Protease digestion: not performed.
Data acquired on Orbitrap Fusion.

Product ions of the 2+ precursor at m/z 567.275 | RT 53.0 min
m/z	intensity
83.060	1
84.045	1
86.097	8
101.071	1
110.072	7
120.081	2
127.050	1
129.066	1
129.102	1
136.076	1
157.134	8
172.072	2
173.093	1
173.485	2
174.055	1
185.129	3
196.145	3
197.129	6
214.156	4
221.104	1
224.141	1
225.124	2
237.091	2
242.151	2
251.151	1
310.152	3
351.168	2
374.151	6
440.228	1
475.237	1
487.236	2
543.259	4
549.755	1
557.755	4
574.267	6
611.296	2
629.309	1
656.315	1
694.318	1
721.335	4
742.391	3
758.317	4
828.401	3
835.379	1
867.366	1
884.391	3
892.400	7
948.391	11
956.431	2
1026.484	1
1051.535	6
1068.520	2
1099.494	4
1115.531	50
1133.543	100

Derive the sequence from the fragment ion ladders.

With a charge of 2+, the precursor at m/z 567.275 amounts to 1132.535 Da as a neutral molecule.

y ions, from the C-terminus, starting at water plus a proton (19.018):
y2 237.091: +218.073 = a mass that would fit A + M(+15.99), or M + S
y3 374.151: +137.060 = H
y4 487.236: +113.085 = L/I
y5 574.267: +87.031 = S
y6 721.335: +147.068 = F
y7 835.379: +114.044 = N
y8 892.400: +57.021 = G
Beyond the last y ion, up to the whole peptide (MH+): 241.14 = a mass that would fit L/I + Q

What the steps support is [gap 241.14]GNFSLH[gap 218.073]; they leave the rest open. Leu and Ile weigh the same, so both are written L.

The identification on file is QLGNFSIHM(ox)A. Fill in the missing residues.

241.14: QL, 241.143 by calculation
218.073: M(ox)A, 218.073 by calculation
Total: 1132.534 Da calculated, 1132.535 Da from the precursor.

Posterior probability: 99%
Peak assignments: 84.045 (immonium Q-NH3), 86.097 (immonium L/I), 101.071 (a1), 110.072 (immonium H), 120.081 (immonium F), 173.093 (y2-CH4SO), 214.156 (a2), 224.141 (b2-H2O), 225.124 (b2-NH3), 237.091 (y2), 242.151 (b2), 310.152 (y3-CH4SO), 374.151 (y3), 440.228 (b8-H2O²⁺), 487.236 (y4), 543.259 (b5-NH3), 574.267 (y5), 629.309 (b6-H2O), 721.335 (y6), 742.391 (b7-H2O), 828.401 (y8-CH4SO), 835.379 (y7), 892.400 (y8), 1026.484 (b9-H2O), 1133.543 (prec)